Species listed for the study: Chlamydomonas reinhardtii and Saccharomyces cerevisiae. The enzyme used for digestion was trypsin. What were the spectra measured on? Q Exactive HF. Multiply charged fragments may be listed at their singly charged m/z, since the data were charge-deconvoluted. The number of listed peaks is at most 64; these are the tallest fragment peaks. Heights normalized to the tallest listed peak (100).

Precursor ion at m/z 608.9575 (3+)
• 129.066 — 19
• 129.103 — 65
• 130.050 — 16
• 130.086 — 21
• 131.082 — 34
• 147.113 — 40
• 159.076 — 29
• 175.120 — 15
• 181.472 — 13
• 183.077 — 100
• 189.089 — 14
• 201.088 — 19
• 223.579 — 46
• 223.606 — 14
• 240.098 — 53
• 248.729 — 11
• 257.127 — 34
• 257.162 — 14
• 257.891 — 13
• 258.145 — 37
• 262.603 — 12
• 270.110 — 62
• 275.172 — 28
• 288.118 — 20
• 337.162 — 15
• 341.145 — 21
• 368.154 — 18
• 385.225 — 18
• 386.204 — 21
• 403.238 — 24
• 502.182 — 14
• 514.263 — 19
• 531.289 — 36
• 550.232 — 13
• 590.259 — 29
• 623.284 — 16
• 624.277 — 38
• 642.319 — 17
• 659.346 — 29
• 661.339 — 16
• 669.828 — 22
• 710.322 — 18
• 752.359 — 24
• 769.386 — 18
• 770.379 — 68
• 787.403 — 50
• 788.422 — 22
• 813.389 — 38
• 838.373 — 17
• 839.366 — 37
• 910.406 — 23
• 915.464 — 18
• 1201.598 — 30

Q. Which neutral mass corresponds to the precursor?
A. Mass (neutral) 1823.851 Da, computed as (m/z − 1.00728) × 3.

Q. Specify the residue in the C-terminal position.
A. Lysine, i.e. K.

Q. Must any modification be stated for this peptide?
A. Yes. On the peptide: acetylation on the N-terminus.

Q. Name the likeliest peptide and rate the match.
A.
1. (ac)-SASAQHSQAQQQQQQK, 0.99

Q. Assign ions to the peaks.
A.
y1-H2O	129.103
b1	130.050
y1-NH3	130.086
AS-CO internal	131.082
y1	147.113
AS internal	159.076
b2-H2O	183.077
b2	201.088
QQ internal	257.127
y2-H2O	257.162
y2-NH3	258.145
b3-H2O	270.110
y2	275.172
b3	288.118
AQH internal	337.162
b4-H2O	341.145
y3-NH3	386.204
y4-NH3	514.263
y4	531.289
b6	624.277
y5-NH3	642.319
y5	659.346
y11²⁺	669.828
y13²⁺	769.386
y6-NH3	770.379
y6	787.403
b8	839.366
b9	910.406
y7	915.464
y10	1201.598